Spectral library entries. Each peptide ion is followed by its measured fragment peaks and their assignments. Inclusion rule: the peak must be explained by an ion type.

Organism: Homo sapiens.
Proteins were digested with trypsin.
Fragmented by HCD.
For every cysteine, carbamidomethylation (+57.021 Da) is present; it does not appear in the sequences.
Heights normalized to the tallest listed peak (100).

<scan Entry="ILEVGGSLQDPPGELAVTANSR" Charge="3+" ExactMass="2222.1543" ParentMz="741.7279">
<msms>
<ion Mz="175.120" y="13.8" annotation="y1"/>
<ion Mz="199.181" y="37.9" annotation="a2"/>
<ion Mz="201.124" y="23.2" annotation="internal SL"/>
<ion Mz="227.176" y="37.9" annotation="b2"/>
<ion Mz="284.125" y="17.9" annotation="internal PGE"/>
<ion Mz="356.219" y="30.3" annotation="b3"/>
<ion Mz="381.177" y="46.3" annotation="internal PPGE"/>
<ion Mz="447.232" y="35.0" annotation="y4"/>
<ion Mz="494.261" y="16.1" annotation="internal PPGEL"/>
<ion Mz="548.280" y="78.6" annotation="y5"/>
<ion Mz="606.324" y="100.0" annotation="y12²⁺"/>
<ion Mz="647.349" y="82.2" annotation="y6"/>
<ion Mz="718.386" y="87.3" annotation="y7"/>
<ion Mz="831.472" y="39.7" annotation="y8"/>
<ion Mz="1012.534" y="29.8" annotation="b10"/>
<ion Mz="1017.536" y="22.5" annotation="y10"/>
<ion Mz="1114.587" y="46.5" annotation="y11"/>
<ion Mz="1211.641" y="34.7" annotation="y12"/>
</msms>
</scan>
Chance of being right: 99%

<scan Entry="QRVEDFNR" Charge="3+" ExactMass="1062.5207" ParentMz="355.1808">
<msms>
<ion Mz="84.045" y="59.0" annotation="imm(E-H2O)"/>
<ion Mz="88.040" y="15.5" annotation="imm(D)"/>
<ion Mz="101.072" y="13.0" annotation="a1"/>
<ion Mz="102.056" y="34.8" annotation="imm(E)"/>
<ion Mz="112.087" y="23.3" annotation="imm(R-NH3)"/>
<ion Mz="120.081" y="100.0" annotation="imm(F)"/>
<ion Mz="158.093" y="13.0" annotation="y1-NH3"/>
<ion Mz="175.120" y="68.2" annotation="y1"/>
<ion Mz="268.141" y="63.1" annotation="b2-NH3"/>
<ion Mz="272.135" y="25.0" annotation="y2-NH3"/>
<ion Mz="285.168" y="11.5" annotation="b2"/>
<ion Mz="289.162" y="49.7" annotation="y2"/>
<ion Mz="349.178" y="15.5" annotation="prec-H2O³⁺"/>
<ion Mz="367.209" y="33.5" annotation="b3-NH3"/>
<ion Mz="436.231" y="55.2" annotation="y3"/>
<ion Mz="496.254" y="17.4" annotation="b4-NH3"/>
<ion Mz="551.257" y="26.2" annotation="y4"/>
<ion Mz="611.279" y="35.1" annotation="b5-NH3"/>
</msms>
</scan>
Chance of being right: 99%